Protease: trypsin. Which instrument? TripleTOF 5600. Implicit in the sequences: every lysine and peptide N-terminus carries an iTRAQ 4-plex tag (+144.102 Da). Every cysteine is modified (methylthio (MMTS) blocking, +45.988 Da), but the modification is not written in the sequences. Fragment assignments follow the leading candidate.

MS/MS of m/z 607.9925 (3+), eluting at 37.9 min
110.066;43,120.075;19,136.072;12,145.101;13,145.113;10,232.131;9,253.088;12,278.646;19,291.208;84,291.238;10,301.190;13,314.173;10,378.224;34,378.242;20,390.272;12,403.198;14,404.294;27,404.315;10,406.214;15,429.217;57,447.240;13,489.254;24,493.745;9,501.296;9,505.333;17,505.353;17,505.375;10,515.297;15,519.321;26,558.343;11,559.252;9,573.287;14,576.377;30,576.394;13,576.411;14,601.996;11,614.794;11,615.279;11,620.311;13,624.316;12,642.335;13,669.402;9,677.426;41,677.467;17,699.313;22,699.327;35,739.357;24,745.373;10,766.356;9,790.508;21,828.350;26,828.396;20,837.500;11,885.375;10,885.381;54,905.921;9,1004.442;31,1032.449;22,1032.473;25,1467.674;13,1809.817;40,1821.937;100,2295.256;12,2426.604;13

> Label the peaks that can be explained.
y1	291.208
y2	404.294
y3	505.353
y4	576.377
y5	677.426
y6	790.508
b3	447.240
b5	699.313
b6	828.350
b7	885.381
b8	1032.449
b3-H2O	429.217
b10-H2O++	614.794
b10-NH3++	615.279
a8	1004.442
prec-H2O+++	601.996
prec	1821.937

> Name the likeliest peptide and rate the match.
SNTHDEGFLTATLK
Assignment confidence: confident
Close rivals: n/a